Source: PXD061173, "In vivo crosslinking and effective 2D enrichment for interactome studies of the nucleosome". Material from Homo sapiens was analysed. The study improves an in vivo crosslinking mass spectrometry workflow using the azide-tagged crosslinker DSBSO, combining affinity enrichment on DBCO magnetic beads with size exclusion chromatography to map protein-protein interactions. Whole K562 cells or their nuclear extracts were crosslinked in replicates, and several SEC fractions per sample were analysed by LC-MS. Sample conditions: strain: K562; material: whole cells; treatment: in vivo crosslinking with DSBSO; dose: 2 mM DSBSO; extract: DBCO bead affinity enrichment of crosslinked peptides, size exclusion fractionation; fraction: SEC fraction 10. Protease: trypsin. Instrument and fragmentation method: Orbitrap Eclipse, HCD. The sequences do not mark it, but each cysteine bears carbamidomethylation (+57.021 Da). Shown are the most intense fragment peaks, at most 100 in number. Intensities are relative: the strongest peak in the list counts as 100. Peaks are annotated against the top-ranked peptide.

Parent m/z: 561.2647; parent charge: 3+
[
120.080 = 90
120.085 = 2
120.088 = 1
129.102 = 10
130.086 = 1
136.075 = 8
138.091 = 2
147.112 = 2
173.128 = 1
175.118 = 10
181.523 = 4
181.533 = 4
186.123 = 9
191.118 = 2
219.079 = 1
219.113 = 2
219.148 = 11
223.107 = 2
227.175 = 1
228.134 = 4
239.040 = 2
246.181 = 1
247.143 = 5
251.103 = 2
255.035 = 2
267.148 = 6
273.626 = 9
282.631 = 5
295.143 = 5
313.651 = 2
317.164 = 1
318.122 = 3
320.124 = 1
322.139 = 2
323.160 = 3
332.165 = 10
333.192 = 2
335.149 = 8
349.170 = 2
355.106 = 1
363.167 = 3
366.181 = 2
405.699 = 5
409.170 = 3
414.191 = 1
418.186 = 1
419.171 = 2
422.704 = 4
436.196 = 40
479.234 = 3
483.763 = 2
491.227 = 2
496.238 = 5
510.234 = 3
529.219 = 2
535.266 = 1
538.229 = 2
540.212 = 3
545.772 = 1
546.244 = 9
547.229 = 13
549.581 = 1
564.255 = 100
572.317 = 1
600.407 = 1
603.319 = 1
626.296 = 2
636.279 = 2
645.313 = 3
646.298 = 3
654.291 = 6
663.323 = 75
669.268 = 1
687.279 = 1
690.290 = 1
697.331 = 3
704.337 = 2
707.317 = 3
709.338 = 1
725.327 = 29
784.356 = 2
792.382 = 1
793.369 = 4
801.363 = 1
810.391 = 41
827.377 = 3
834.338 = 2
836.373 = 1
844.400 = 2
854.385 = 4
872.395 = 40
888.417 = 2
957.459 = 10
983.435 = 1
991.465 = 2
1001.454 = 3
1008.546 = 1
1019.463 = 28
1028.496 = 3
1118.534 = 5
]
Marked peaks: y1 +R = 175.118 | y2 +C = 335.149 | y3 +T = 436.196 | y4 +Q = 564.255 | y4++ = 282.631 | y5 +V = 663.323 | y5++ = 332.165 | y6 +F = 810.391 | y6++ = 405.699 | y7 +F = 957.459 | y7++ = 479.234 | y8 +A = 1028.496 | b2 +GK = 186.123 | b3 +M = 317.164 | b5 +SS = 491.227 | b6 +Y = 654.291 | b7 +A = 725.327 | b7++ = 363.167 | b8 +F = 872.395 | b9 +F = 1019.463 | b9++ = 510.234 | b10 +V = 1118.534 | y2-NH3 = 318.122 | y3-H2O = 418.186 | y3-NH3 = 419.171 | y4-H2O = 546.244 | y4-NH3 = 547.229 | y4-H2O++ = 273.626 | y5-H2O = 645.313 | y5-NH3 = 646.298 | y5-H2O++ = 323.160 | y6-H2O = 792.382 | y6-NH3 = 793.369 | b6-H2O = 636.279 | b7-H2O = 707.317 | b8-H2O = 854.385 | b9-H2O = 1001.454 | a6 = 626.296 | a7 = 697.331 | a8 = 844.400 | a9 = 991.465 | int(AF-CO) = 191.118 | int(MS) = 219.079 | int(AF) = 219.113 | int(FV-CO) = 219.148 | int(SY-CO) = 223.107 | int(VQ) = 228.134 | int(FV) = 247.143 | int(SY) = 251.103 | int(FF-CO) = 267.148 | int(FF) = 295.143 | int(SYA) = 322.139 | int(AFF) = 366.181 | int(SSYA) = 409.170 | immonium F = 120.080 | immonium Y = 136.075
Possible sequences: {"GKMSSYAFFVQTCR": 0.98}
Molecular formula: C74H112N20O21S2; Calculated mass: 1680.7752 Da; Backbone bonds with an ion: 11 of 13; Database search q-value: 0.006; Precursor neutral mass: 1680.772 Da